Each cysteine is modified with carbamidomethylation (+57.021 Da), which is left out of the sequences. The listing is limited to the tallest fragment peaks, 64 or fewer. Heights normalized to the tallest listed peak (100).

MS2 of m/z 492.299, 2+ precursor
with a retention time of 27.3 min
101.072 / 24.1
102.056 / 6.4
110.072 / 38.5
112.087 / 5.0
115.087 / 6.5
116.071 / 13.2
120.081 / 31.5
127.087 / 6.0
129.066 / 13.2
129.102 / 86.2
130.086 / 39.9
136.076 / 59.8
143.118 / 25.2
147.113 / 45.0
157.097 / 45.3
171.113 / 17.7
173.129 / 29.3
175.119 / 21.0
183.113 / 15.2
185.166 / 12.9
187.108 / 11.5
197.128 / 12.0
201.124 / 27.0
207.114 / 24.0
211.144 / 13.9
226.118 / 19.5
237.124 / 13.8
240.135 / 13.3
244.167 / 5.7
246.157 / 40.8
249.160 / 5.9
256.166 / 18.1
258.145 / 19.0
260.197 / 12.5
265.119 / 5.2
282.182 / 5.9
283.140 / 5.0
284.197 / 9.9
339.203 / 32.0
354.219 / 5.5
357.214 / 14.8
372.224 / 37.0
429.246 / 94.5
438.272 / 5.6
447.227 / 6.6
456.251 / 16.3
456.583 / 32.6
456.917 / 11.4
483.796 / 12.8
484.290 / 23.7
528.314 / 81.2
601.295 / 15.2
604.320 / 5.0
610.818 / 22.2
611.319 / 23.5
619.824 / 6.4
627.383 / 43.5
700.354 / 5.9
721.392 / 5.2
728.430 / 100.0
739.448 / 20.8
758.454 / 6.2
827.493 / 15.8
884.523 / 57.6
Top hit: VGVTVVGPQK [almost certain, 99%]
Formula: C44H78N12O13; Monoisotopic mass: 982.5811 Da; Explained intensity: 57%; Bonds covered: 8 of 9; Observed mass: 982.583 Da
Fragment annotation:
* 101.07 = immonium Q
* 129.10 = a2
* 130.09 = y1-NH3
* 147.11 = y1
* 157.10 = b2
* 173.13 = int(VT-CO)
* 183.11 = int(VT-H2O)
* 201.12 = int(VT)
* 226.12 = int(PQ)
* 256.17 = b3
* 258.15 = y2-NH3
* 283.14 = int(GPQ)
* 339.20 = b4-H2O
* 357.21 = b4
* 372.22 = y3
* 429.25 = y4
* 438.27 = b5-H2O
* 528.31 = y5
* 627.38 = y6
* 728.43 = y7
* 827.49 = y8
* 884.52 = y9

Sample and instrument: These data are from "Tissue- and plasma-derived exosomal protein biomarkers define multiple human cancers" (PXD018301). Species listed for the study: Homo sapiens and Mus musculus. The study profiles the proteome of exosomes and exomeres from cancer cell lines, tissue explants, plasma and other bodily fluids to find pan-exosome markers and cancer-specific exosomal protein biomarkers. Recorded for this sample: strain: AsPC-1 (pancreatic cancer cell line); material: exosomes from cell culture supernatant; extract: sequential ultracentrifugation, tryptic digest. The protease used was trypsin. Precursor fragmentation: HCD.